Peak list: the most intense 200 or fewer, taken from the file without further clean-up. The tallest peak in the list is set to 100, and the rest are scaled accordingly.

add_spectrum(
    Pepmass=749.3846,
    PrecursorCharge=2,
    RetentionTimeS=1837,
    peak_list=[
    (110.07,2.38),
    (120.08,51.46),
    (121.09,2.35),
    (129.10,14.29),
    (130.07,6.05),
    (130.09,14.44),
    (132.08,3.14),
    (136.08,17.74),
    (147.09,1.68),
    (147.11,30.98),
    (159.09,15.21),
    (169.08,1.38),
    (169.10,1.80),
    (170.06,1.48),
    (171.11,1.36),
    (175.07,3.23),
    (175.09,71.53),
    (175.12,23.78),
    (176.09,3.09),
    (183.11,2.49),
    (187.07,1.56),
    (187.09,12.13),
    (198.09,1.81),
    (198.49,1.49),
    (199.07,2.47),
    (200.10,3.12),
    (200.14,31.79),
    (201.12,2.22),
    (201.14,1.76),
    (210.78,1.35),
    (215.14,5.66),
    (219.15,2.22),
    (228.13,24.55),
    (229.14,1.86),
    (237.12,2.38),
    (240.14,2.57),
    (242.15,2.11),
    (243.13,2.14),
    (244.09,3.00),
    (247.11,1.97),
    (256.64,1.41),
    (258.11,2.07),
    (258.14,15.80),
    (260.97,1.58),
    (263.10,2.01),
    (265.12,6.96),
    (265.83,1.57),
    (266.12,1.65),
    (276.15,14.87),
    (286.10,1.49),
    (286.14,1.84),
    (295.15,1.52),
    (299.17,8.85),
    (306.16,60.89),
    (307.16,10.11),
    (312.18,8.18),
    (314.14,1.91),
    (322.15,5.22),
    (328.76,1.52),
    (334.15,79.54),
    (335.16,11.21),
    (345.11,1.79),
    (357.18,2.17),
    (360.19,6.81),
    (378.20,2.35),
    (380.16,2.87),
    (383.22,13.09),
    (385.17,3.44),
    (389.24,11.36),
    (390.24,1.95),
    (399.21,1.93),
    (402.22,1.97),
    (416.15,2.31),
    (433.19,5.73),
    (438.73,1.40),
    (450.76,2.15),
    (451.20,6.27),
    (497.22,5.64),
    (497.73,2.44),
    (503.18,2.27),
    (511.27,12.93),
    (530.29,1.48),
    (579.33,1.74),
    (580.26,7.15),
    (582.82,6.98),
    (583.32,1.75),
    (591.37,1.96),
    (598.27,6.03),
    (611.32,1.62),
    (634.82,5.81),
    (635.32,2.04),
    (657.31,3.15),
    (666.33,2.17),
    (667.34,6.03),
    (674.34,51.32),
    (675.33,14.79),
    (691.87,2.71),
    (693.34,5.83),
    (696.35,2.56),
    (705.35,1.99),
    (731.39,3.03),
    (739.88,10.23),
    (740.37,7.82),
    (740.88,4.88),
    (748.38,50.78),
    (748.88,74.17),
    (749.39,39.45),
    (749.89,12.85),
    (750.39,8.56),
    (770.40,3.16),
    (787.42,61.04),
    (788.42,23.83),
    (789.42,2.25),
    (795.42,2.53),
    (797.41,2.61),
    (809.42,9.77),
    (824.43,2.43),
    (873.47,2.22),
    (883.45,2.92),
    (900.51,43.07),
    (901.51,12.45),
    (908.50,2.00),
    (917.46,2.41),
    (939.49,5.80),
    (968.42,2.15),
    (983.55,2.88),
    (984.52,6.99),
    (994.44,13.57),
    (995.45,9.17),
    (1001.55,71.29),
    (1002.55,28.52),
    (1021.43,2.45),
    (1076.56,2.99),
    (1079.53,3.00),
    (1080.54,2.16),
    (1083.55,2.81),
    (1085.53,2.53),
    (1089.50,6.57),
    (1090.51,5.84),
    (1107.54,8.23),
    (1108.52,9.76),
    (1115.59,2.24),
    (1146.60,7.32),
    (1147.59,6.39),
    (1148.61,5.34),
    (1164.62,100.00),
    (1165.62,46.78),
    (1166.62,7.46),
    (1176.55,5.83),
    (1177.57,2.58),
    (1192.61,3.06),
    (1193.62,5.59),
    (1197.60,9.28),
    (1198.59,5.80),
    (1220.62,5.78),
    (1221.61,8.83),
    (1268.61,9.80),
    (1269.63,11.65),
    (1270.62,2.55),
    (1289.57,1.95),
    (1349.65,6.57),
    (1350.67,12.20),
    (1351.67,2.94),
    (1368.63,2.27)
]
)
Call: FWYTLLYQAHR (99%)
Modifications: none
Theoretical neutral mass: 1496.7565 Da
Cleavages seen: 9 of 10
Measured neutral mass: 1496.755 Da
Ion assignments: 110.07 H immonium | 120.08 F immonium | 121.09 F immonium M+1 | 136.08 Y immonium | 159.09 W immonium | 175.12 y1 | 200.10 internal QA | 215.14 internal TL | 237.12 internal YT-28 | 247.11 internal YT-18 | 265.12 internal YT | 295.15 y2-17 | 306.16 a2 | 307.16 a2 M+1 | 312.18 y2 | 334.15 b2 | 335.16 b2 M+1 | 360.19 internal YTL-18 | 378.20 internal YTL | 383.22 y3 | 390.24 internal LLY | 433.19 internal WYT-18 | 450.76 y7^2 | 451.20 internal WYT | 497.22 b3 | 511.27 y4 | 580.26 b4-18 | 598.27 b4 | 657.31 y5-17 | 667.34 y10-17^2 | 674.34 y5 | 675.33 y5 M+1 | 693.34 b5-18 | 749.39 prec^2 | 749.89 prec^2 M+1 | 750.39 prec^2 M+2 | 770.40 y6-17 | 787.42 y6 | 788.42 y6 M+1 | 789.42 y6 M+2 | 824.43 b6 | 900.51 y7 | 901.51 y7 M+1 | 983.55 y8-18 | 984.52 y8-17 | 1001.55 y8 | 1002.55 y8 M+1 | 1146.60 y9-18 | 1147.59 y9-17 | 1164.62 y9 | 1165.62 y9 M+1 | 1166.62 y9 M+2

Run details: Sample: Homo sapiens. Sample details: run type: fraction series; strain: Hep3B; material: cells; health: hepatocellular carcinoma; method: Q Exactive, data-dependent LC-MS/MS; fraction: fraction 24. The fragments were produced by HCD.